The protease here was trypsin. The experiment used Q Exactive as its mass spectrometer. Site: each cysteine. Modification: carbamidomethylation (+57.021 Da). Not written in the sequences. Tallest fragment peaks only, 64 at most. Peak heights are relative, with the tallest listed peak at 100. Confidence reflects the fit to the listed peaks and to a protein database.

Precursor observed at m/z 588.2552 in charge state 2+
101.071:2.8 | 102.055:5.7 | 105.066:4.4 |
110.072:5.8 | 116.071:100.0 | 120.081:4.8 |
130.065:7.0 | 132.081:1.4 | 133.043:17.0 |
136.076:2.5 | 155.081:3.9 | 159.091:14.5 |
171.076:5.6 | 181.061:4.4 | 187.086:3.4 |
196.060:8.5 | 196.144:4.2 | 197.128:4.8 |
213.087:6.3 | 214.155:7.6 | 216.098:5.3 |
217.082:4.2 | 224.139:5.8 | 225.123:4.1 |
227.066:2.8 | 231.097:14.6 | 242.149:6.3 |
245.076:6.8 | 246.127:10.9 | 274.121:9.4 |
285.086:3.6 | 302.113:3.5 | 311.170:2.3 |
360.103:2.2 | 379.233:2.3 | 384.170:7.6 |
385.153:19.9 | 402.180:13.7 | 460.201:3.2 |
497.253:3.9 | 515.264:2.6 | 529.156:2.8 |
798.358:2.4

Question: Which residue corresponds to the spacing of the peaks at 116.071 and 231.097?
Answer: That is a gap of 115.026, so it matches aspartate (D) (residue mass 115.027).

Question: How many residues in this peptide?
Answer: Peptide length = 9 residues.

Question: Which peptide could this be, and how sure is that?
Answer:
1. QLCLWDEDP | near certain

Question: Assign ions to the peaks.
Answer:
* 101.07 = a1
* 102.06 = E immonium
* 116.07 = y1
* 133.04 = C(cam) immonium
* 159.09 = W immonium
* 213.09 = y2-H2O
* 214.16 = a2
* 217.08 = internal DE-CO
* 224.14 = b2-H2O
* 225.12 = b2-NH3
* 227.07 = internal DE-H2O
* 231.10 = y2
* 242.15 = b2
* 245.08 = internal DE
* 246.13 = internal LC-CO
* 274.12 = internal LC
* 302.11 = internal WD
* 360.10 = internal DED
* 384.17 = b3-H2O
* 385.15 = b3-NH3
* 402.18 = b3
* 460.20 = internal CLW
* 497.25 = b4-H2O
* 515.26 = b4
* 798.36 = b6-H2O

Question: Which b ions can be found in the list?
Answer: b2, b3 and b4.

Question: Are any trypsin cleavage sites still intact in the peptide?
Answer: No site was missed.